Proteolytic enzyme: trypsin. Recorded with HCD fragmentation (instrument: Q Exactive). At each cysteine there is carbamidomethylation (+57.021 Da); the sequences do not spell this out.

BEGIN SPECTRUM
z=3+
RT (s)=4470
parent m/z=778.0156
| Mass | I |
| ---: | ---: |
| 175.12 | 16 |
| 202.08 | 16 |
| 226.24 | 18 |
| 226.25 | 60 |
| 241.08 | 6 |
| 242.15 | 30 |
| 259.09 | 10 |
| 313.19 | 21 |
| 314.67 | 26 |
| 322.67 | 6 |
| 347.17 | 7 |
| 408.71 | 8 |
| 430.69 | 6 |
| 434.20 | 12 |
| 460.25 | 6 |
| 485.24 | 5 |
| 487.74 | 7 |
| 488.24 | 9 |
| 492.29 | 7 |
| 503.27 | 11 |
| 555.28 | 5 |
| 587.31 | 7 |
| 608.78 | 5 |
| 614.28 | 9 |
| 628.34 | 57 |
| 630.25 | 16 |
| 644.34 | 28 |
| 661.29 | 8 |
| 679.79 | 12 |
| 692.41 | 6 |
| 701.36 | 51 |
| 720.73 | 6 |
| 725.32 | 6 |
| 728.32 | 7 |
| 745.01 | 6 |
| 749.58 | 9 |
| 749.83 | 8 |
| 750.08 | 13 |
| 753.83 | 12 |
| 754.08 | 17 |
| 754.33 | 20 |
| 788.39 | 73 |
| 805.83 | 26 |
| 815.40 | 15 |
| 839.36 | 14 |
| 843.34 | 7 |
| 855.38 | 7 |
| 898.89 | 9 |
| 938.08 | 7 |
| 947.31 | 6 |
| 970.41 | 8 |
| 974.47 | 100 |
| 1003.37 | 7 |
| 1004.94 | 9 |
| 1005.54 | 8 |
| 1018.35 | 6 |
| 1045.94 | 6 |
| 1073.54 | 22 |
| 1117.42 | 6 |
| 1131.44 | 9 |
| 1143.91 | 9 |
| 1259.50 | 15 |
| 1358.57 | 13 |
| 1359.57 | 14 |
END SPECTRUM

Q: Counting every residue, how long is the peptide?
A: The peptide is 21 residues long.

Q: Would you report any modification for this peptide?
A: Yes, this peptide carries deamidation on N4.

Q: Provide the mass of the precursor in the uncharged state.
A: 2331.025 Da, calculated as (m/z − 1.00728) × 3.

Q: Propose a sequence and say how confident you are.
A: IQAN(deam)GENDCQQVWSGPLSGDR - strong

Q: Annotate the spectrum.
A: y1 (175.12), b2 (242.15), b3 (313.19), y6^2 (322.67), y3 (347.17), y4 (434.20), b5 (485.24), y9^2 (487.74), y9^2 M+1 (488.24), b6 (614.28), y6 (644.34), y7 (701.36), b7 (728.32), y8 (788.39), b8 (843.34), y9 (974.47), y19^2 (1045.94), y10 (1073.54), b10 (1131.44), b11 (1259.50), b12 (1358.57), b12 M+1 (1359.57)